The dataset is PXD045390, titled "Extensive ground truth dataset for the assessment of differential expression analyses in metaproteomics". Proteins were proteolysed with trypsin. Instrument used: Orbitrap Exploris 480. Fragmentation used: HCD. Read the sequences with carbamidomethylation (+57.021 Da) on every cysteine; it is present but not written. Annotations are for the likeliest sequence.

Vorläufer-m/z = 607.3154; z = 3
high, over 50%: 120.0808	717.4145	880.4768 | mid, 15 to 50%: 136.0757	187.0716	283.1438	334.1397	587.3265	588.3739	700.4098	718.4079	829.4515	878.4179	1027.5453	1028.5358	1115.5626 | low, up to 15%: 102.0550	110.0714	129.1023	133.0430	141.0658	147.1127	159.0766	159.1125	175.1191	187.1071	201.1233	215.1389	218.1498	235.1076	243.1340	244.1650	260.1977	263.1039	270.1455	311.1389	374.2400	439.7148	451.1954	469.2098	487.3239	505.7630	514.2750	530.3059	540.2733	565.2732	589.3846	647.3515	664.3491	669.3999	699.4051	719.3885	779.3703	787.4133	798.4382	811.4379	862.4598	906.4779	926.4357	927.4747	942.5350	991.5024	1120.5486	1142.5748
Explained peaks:
m/z 175.1191: y1+ +R
m/z 530.3059: y4+ +NQL
m/z 587.3265: y5+ +G
m/z 700.4098: y6+ +L
m/z 829.4515: y7+ +E
m/z 942.5350: y8+ +L
m/z 647.3515: b6+
m/z 878.4179: b8+ +AC
m/z 439.7148: b8++
m/z 991.5024: b9+ +L
m/z 1120.5486: b10+ +E
m/z 811.4379: y7-H2O+
m/z 719.3885: y13-NH3++
m/z 787.4133: y14-H2O++
m/z 201.1233: a2+
m/z 102.0550: imm(E)
m/z 110.0714: imm(H)
m/z 133.0430: imm(C(cam))
Sequences that fit:
- LDHPIAACLELGNQLR: 0.90
Monoisotopic mass: 1818.9411 Da | Explained intensity: 22% | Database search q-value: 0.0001 | Observed mass: 1818.924 Da
Probably co-isolated: ADFYETLGVAK [z=2] - y1+ 147.1127, b2+ 187.0716, y2+ 218.1498, b3+ 334.1397, y4+ 374.2400, y5+ 487.3239, y6+ 588.3739, y7+ 717.4145, y8+ 880.4768, y9+ 1027.5453, y10+ 1142.5748